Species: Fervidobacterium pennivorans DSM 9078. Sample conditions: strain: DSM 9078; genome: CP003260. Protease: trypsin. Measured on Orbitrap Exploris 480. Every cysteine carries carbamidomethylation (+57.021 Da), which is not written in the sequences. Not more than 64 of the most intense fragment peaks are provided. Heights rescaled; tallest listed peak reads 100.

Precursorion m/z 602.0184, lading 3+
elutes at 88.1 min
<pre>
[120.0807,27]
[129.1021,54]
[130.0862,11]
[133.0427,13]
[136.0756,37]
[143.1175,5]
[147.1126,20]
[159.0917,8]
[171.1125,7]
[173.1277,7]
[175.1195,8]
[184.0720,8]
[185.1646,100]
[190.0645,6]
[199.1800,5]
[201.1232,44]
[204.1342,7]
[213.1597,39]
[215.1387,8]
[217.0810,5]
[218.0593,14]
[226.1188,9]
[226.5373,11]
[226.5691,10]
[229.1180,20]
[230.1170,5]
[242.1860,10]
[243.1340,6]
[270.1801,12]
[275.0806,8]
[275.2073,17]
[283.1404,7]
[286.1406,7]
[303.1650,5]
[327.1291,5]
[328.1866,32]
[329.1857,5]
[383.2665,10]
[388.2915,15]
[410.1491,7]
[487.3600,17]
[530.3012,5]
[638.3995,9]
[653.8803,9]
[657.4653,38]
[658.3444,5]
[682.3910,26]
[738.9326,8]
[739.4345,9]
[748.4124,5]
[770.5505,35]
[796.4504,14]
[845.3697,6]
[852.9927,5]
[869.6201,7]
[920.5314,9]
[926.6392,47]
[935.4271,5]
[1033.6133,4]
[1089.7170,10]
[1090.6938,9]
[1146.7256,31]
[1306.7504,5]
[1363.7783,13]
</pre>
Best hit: VLDIGCGYGVIGIVLKK (high)
Calculated monoisotopic mass: 1803.0328 Da; Precursor error: +0.3 ppm; Cleavages seen: 14 of 16; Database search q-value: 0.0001; Source protein: 16S RNA G1207 methylase RsmC (Ferpe_1668, H9UDY3); Protein positions: 82-98; Measured neutral mass: 1803.033 Da; Residues whose order the peaks leave open: G7-Y8, G12-I13
Fragment ions: {"129.1021": "y1-18", "130.0862": "y1-17", "133.0427": "immonium C(cam)", "136.0756": "immonium Y", "143.1175": "int. IG-28", "147.1126": "y1", "171.1125": "int. IG", "185.1646": "a2", "190.0645": "int. GC-28", "201.1232": "int. LD-28", "213.1597": "b2", "218.0593": "int. GC", "229.1180": "int. LD", "242.1860": "int. LK", "270.1801": "int. GVI", "275.0806": "int. GCG", "275.2073": "y2", "286.1406": "int. DIG", "328.1866": "b3", "383.2665": "int. VIGI", "388.2915": "y3", "487.3600": "y4", "653.8803": "y12^2+", "657.4653": "y6", "682.3910": "y13^2+", "738.9326": "y14^2+", "739.4345": "y14^2+ 13C", "770.5505": "y7", "796.4504": "y15^2+", "852.9927": "y16^2+", "869.6201": "y8", "926.6392": "y9", "935.4271": "b9", "1146.7256": "y11", "1306.7504": "y12", "1363.7783": "y13"}